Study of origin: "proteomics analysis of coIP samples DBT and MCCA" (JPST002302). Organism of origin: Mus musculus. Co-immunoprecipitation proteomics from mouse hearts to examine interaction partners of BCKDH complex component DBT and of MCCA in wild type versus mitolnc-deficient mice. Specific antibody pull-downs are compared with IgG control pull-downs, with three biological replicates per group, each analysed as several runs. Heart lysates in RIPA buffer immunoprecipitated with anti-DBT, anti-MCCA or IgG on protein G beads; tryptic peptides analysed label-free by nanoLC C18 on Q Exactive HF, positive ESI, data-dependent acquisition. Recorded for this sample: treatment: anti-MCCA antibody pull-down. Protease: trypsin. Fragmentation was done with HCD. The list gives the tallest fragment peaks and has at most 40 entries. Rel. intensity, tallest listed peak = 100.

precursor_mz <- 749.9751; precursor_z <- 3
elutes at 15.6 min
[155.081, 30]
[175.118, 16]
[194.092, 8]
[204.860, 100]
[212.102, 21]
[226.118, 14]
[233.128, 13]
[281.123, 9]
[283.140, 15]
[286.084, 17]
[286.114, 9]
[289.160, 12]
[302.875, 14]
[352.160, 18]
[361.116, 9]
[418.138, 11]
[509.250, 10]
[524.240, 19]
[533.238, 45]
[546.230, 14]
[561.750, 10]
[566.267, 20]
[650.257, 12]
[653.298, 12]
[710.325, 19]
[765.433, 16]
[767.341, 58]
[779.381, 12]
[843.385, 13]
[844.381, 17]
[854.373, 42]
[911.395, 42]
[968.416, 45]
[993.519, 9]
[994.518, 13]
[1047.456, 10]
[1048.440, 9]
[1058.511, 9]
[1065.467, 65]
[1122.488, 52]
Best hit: [+42.0106]-NM[+15.9949]GGPYGGGNYGPGGSGGSGGYGGR (85%); or something else (15%)
PTMs: acetylation on the N-terminus and oxidation on M2
Theoretical neutral mass: 2246.9036 Da
Mass error: -0.0 ppm
Intensity explained: 65%
Source protein: Heterogeneous nuclear ribonucleoproteins A2/B1 (Hnrnpa2b1, O88569)
Taxon: Mus musculus
Observed mass: 2246.903 Da
What each peak is: 155.08 internal-GP, 175.12 y1+, 212.10 internal-GGP, 286.08 b2-H2O+, 286.11 internal-GGGN, 289.16 y3+, 361.12 b3+, 418.14 b4+, 509.25 y5+, 533.24 y13++, 546.23 internal-PYGGGN, 561.75 y14++, 566.27 y6+, 653.30 y7+, 710.33 y8+, 767.34 y9+, 854.37 y10+, 911.40 y11+, 968.42 y12+, 1047.46 y13-H2O+, 1048.44 y13-NH3+, 1065.47 y13+, 1122.49 y14+